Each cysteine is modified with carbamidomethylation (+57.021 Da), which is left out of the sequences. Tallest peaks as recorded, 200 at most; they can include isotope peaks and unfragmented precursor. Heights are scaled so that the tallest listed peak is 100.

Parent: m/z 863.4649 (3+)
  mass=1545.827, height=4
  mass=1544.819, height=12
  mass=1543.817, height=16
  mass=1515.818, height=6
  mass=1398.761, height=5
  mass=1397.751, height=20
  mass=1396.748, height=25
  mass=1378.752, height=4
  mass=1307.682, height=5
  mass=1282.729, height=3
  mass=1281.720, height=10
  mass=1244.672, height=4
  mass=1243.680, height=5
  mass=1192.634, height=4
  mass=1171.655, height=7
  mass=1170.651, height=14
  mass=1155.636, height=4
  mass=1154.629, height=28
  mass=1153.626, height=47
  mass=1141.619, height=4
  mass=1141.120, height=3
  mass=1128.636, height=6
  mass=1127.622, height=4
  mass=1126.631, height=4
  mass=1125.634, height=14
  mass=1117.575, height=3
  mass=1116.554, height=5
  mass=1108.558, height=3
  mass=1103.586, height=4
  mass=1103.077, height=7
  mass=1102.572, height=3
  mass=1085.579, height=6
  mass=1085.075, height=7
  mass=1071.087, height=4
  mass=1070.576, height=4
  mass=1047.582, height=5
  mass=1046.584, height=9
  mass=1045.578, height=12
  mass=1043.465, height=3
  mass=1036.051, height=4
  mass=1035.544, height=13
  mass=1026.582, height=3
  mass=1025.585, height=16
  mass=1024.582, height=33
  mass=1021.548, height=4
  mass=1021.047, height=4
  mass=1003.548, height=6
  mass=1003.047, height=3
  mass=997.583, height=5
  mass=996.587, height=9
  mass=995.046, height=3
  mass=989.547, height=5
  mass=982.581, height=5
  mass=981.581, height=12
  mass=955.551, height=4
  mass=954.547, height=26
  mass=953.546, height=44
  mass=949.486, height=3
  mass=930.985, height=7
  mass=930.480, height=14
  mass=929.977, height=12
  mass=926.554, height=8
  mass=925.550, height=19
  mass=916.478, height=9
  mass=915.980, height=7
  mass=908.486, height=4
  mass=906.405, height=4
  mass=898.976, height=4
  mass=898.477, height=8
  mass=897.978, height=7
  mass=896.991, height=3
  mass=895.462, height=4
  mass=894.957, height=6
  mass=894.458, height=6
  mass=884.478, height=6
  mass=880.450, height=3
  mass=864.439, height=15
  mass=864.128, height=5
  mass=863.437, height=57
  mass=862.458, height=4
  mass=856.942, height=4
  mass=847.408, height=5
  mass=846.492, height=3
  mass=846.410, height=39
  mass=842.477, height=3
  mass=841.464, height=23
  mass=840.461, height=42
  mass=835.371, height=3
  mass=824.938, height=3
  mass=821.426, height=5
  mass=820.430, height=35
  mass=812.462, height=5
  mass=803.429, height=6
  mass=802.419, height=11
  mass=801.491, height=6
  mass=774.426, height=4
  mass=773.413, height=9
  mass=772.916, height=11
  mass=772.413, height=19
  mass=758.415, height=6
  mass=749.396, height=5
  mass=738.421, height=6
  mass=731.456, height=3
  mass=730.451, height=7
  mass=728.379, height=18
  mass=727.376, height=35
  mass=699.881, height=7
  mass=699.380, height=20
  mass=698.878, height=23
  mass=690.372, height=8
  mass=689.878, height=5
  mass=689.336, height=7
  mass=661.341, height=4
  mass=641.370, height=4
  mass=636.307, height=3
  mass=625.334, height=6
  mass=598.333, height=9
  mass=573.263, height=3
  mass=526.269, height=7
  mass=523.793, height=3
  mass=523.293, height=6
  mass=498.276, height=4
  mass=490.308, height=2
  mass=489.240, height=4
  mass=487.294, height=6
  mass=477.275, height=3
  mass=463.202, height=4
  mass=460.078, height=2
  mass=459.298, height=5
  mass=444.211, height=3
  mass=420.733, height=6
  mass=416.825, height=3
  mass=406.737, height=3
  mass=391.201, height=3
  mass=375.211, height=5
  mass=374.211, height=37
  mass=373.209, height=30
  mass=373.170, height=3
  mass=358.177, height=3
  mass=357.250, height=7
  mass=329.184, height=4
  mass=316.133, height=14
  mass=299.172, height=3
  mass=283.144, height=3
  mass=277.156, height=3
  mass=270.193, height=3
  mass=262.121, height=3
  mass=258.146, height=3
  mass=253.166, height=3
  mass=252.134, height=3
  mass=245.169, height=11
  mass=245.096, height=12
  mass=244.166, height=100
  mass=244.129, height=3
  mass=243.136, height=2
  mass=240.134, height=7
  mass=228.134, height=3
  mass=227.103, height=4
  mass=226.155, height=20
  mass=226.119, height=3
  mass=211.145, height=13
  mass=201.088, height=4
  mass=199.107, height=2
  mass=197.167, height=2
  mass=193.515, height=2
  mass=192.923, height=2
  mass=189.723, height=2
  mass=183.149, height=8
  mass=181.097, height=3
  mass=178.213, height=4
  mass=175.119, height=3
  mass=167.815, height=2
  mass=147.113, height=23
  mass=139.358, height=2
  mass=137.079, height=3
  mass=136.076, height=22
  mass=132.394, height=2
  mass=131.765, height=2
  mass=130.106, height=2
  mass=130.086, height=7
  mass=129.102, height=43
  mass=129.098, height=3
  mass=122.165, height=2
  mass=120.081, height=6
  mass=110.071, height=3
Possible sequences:
1. LRQAEEIIAEKDFPM(ox)APLYIPK (high)
Molecular formula: C119H190N28O34S
Mass error: +0.3 ppm
Intensity explained: 68%
Bond coverage: 15 of 21
Observed mass: 2587.373 Da
Order not fixed by the main ion series: L1-R2, Q3-E5, P14-M15, P17-Y19
Fragment annotation:
147.113,y1
244.166,y2
357.250,y3
730.451,y6
801.491,y7
1045.578,y9
523.293,y9++
1307.682,y11
270.193,b2
598.333,b5
727.376,b6
840.461,b7
420.733,b7++
953.546,b8
477.275,b8++
1024.582,b9
1153.626,b10
1281.720,b11
641.370,b11++
1396.748,b12
698.878,b12++
1543.817,b13
772.413,b13++
894.458,b15++
929.977,b16++
129.102,y1-H2O
130.086,y1-NH3
226.155,y2-H2O
981.581,y9-CH4SO
1128.636,y10-CH4SO
1243.680,y11-CH4SO
253.166,b2-NH3
689.878,b12-H2O++
699.380,a6
812.462,a7
925.550,a8
996.587,a9
1125.634,a10
1515.818,a13
183.149,int(PL-CO)
201.088,int(AE)
211.145,int(PL)
240.134,int(EK-H2O)
243.136,int(EI)
244.129,int(KD)
245.096,int(PM(ox))
258.146,int(EK)
277.156,int(LY)
316.133,int(PM(ox)A)
329.184,int(AEK)
373.170,int(EKD)
374.211,int(PLY)
391.201,int(KDF)
444.211,int(AEKD)
463.202,int(FPM(ox)A)
487.294,int(PLYI)
526.269,int(PM(ox)APL)
689.336,int(PM(ox)APLY)
120.081,imm F
136.076,imm Y
130.106,y1-H2O iso1
137.079,imm Y iso1
245.169,y2 iso1
375.211,int(PLY) iso1
523.793,y9++ iso1
728.379,b6 iso1
731.456,y6 iso1
772.916,b13++ iso1
773.413,b13++ iso2
841.464,b7 iso1
842.477,b7 iso2
894.957,b15++ iso1
895.462,b15++ iso2
926.554,a8 iso1
930.480,b16++ iso1
930.985,b16++ iso2
954.547,b8 iso1
955.551,b8 iso2
982.581,y9-CH4SO iso1
997.583,a9 iso1
1025.585,b9 iso1
1026.582,b9 iso2
1046.584,y9 iso1
1047.582,y9 iso2
1126.631,a10 iso1
1127.622,a10 iso2
1154.629,b10 iso1
1155.636,b10 iso2
1244.672,y11-CH4SO iso1
1282.729,b11 iso1
1397.751,b12 iso1
1398.761,b12 iso2
1544.819,b13 iso1
1545.827,b13 iso2

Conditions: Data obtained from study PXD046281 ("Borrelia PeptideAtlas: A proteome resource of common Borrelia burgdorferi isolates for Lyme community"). Species sampled: Borreliella burgdorferi. Sample conditions: run type: fraction series; strain: B31-5A4; extract: total proteome, high pH reversed-phase fractionation; fraction: fraction 7.